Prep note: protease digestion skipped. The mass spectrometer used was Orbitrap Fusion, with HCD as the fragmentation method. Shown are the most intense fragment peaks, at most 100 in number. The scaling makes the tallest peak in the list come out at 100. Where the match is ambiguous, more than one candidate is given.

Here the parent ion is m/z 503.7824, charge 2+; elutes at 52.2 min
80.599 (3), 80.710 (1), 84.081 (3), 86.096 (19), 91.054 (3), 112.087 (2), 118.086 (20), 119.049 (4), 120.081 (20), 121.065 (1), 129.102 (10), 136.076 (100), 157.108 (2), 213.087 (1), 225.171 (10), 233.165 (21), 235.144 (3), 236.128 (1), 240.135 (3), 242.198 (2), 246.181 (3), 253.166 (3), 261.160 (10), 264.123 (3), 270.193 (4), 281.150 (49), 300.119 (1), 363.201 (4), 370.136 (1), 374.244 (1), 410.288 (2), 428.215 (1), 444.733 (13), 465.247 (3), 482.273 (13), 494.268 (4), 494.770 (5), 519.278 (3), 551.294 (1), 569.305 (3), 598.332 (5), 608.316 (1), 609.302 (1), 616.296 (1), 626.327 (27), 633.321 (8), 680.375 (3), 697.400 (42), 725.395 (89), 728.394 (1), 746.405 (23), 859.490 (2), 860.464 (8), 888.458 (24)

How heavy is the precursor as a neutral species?
1005.550 Da, which is the difference m/z − 1.00728 multiplied by 2.

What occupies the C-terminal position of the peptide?
Residue: valine (V).

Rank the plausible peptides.
FIINGSEKV
Match confidence: very strong
Also possible: none

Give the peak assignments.
imm. K-NH3 84.081, imm. L/I 86.096, y1 118.086, imm. F 120.081, a2 233.165, y2 246.181, b2 261.160, b3 374.244, y5 519.278, y6-NH3 616.296, y6 633.321, y7-H2O 728.394, y7 746.405, y8 859.490
Likely co-fragmented peptide: RLPDSGVYV/2 at m/z 503.27, with b2 270.193, y2 281.150, b4 482.273, b5 569.305, b6 626.327, b7 725.395, b8 888.458